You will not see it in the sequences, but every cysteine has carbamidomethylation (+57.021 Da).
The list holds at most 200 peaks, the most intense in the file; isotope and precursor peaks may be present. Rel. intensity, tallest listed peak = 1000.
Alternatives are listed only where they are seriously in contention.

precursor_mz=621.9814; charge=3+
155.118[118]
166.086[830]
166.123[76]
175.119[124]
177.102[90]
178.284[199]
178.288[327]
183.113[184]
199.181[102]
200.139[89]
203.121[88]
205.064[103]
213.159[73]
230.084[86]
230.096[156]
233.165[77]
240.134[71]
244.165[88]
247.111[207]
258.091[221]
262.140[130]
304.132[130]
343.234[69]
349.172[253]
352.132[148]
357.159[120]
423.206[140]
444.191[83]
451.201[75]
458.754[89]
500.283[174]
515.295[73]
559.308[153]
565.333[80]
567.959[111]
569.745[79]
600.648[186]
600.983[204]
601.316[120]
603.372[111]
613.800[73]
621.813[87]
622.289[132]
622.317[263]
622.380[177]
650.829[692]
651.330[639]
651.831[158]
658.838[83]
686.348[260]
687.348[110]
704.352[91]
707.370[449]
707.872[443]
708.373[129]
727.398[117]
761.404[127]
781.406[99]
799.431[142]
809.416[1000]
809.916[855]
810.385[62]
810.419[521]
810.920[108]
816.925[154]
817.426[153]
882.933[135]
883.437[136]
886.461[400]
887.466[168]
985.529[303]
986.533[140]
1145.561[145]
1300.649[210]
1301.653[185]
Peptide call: VM[Oxidation]GFIGGTSDRPAPISDK
Confidence: very strong, 99%
Alternatives: none close
PTMs: oxidation on M2; Calculated monoisotopic mass: 1862.9196 Da; Error: +1.5 ppm; Backbone bonds with an ion: 9 of 17; From protein: Transcription termination/antitermination protein NusG (nusG, P0AFG1); Organism: Escherichia coli; Order not shown by the fragments: G6-R11, P12-A13, P14-I15, D17-K18
Identified fragments: 166.086 y(3)-18(2+) | 183.113 b(2)-64 | 205.064 internal-M[Oxidation]G | 240.134 b(3)-64 | 247.111 b(2) | 262.140 y(2) | 304.132 b(3) | 349.172 y(3) | 352.132 internal-M[Oxidation]GF | 423.206 a(4) | 451.201 b(4) | 500.283 b(5)-64 | 559.308 y(5) | 600.648 precursor-64(3+) | 600.983 precursor-64(3+)+i | 601.316 precursor-64(3+)+2i | 613.800 y(12)-17(2+) | 650.829 y(13)(2+) | 651.330 y(13)(2+)+i | 651.831 y(13)(2+)+2i | 707.370 y(14)(2+) | 707.872 y(14)(2+)+i | 708.373 y(14)(2+)+2i | 727.398 y(7) | 809.416 y(16)(2+) | 809.916 y(16)(2+)+i | 810.419 y(16)(2+)+2i | 810.920 y(16)(2+)+3i | 882.933 y(17)(2+) | 883.437 y(17)(2+)+i | 1300.649 y(13) | 1301.653 y(13)+i

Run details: Sample origin: Escherichia coli. The sample: run type: fraction series; strain: K12; material: affinity pull-down eluate from cell lysate; genotype: SPA-tagged nusG; treatment: anti-FLAG pull-down, bait NusG; extract: sulfo-SDA crosslinked tryptic peptides, peptide size exclusion fraction; fraction: SEC fraction 08. Digestion protease: trypsin. Analysis was carried out on Orbitrap Fusion Lumos.